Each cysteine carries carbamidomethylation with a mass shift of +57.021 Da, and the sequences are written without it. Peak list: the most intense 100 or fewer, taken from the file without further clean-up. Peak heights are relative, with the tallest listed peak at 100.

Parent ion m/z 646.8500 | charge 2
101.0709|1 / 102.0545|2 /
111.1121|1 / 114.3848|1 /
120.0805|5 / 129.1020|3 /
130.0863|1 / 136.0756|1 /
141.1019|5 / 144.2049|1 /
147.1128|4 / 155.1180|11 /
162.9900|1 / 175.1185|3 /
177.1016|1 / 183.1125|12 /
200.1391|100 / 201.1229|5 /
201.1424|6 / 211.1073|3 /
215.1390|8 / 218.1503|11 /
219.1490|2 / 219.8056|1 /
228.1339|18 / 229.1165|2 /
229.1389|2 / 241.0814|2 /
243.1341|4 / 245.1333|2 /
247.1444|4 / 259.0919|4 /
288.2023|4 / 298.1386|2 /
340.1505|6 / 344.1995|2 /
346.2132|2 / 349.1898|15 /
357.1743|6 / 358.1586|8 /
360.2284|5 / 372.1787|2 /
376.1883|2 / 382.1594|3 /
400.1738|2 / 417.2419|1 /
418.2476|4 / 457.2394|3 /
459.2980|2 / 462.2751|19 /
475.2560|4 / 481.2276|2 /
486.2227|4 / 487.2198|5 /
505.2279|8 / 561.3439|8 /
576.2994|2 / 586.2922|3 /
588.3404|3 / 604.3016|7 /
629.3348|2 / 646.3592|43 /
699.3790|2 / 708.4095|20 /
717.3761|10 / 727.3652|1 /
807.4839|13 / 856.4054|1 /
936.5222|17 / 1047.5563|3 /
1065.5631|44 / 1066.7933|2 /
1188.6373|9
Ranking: {"NIEEVFVLMAK": 0.99}
PTMs: none; Formula: C59H97N13O17S; Calculated mass: 1291.6846 Da; Mass error: +0.6 ppm; Intensity explained: 71%; Bonds covered: 9 of 10; Precursor neutral mass: 1291.685 Da; Stretches of unproven order: N1-I2
Labelled peaks: a(2) at 200.1391; y(9) at 1065.5631; y(6) at 708.4095; y(4) at 462.2751; b(2) at 228.1339; y(8) at 936.5222; y(3) at 349.1898; y(7) at 807.4839; y(2) at 218.1503; y(5) at 561.3439; int(EEV) at 358.1586; int(EEVF) at 505.2279; int(IE-CO) at 215.1390; a(2)+i at 201.1424; b(3)-NH3 at 340.1505; b(3) at 357.1743; imm. F at 120.0805; y(2)-NH3 at 201.1229; int(FVL) at 360.2284; int(EE) at 259.0919; y(1) at 147.1128; b(4) at 486.2227; int(VF) at 247.1444; int(IE) at 243.1341; int(EVFV) at 475.2560; y(9)-H2O at 1047.5563; b(2)-NH3 at 211.1073; y(1)-H2O at 129.1020; int(EV) at 229.1165; int(EE-H2O) at 241.0814; int(VF-CO) at 219.1490; int(VFV) at 346.2132; imm. E at 102.0545; int(EVF) at 376.1883; int(VLM) at 344.1995; b(2)+i at 229.1389; int(IEE) at 372.1787; int(VFVL) at 459.2980; int(LM) at 245.1333; y(1)-NH3 at 130.0863

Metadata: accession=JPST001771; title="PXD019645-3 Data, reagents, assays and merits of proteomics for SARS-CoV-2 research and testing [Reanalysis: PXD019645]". Conditions of this sample: material: cells. Digestion: trypsin. Spectra from Orbitrap Fusion Lumos.